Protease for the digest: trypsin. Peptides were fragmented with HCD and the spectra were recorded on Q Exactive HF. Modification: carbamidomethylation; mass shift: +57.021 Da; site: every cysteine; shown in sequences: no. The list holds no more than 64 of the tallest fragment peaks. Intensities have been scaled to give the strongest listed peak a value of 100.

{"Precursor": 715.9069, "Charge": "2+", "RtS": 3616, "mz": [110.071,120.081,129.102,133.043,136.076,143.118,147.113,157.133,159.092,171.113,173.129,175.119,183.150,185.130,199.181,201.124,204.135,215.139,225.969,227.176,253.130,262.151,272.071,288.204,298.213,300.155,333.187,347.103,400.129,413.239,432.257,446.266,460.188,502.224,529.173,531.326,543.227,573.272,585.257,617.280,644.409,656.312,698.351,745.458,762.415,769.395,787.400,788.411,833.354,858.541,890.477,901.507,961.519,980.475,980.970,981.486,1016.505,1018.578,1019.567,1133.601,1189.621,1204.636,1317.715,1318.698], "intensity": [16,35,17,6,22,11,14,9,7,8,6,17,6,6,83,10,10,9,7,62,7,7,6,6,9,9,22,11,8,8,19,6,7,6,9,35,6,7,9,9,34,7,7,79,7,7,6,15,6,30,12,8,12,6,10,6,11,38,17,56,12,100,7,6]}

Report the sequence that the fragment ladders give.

With m/z 715.9069 and charge 2+, the precursor has a neutral mass of 1429.799 Da.

y ions: C-terminus first, starting mass water plus a proton (19.018):
y1 175.119: +156.101 = R
y2 262.151: +87.032 = S
y3 333.187: +71.036 = A
y4 432.257: +99.070 = V
y5 531.326: +99.069 = V
y6 644.409: +113.083 = L/I
y7 745.458: +101.049 = T
y8 858.541: +113.083 = L/I
y9 1018.578: +160.037 = C(+57.02)
y10 1133.601: +115.023 = D
y11 1204.636: +71.035 = A
y12 1317.715: +113.079 = L/I
From the last y ion to the whole peptide (MH+): 113.09 = L/I

From a start of one proton (1.007), the b ions read from the N-terminal end:
b2 227.176: +226.169 = tentatively L/I + L/I
b3 298.213: +71.037 = A
b4 413.239: +115.026 = D
b5 573.272: +160.033 = C(+57.02)
b7 787.400: +214.128 = possibly L/I + T (order not shown)

Record: peptide LLADCLTIVVASR, matched; mass 1429.796 Da, calculated. Note that the steps do not separate L from I.

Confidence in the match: 99%
Ions assigned:
ion	m/z
C(cam) immonium	133.04
internal VA-28	143.12
internal LA-28	157.13
internal VA	171.11
y1	175.12
internal LA	185.13
a2	199.18
internal LT	215.14
b2	227.18
y2	262.15
b3	298.21
internal LAD	300.16
y3	333.19
internal ADC	347.10
b4	413.24
y4	432.26
internal LADC	460.19
y5	531.33
b5	573.27
y6	644.41
y7	745.46
b7-18	769.40
b7	787.40
y8	858.54
y9	1018.58
y10	1133.60
y11	1204.64
y12	1317.72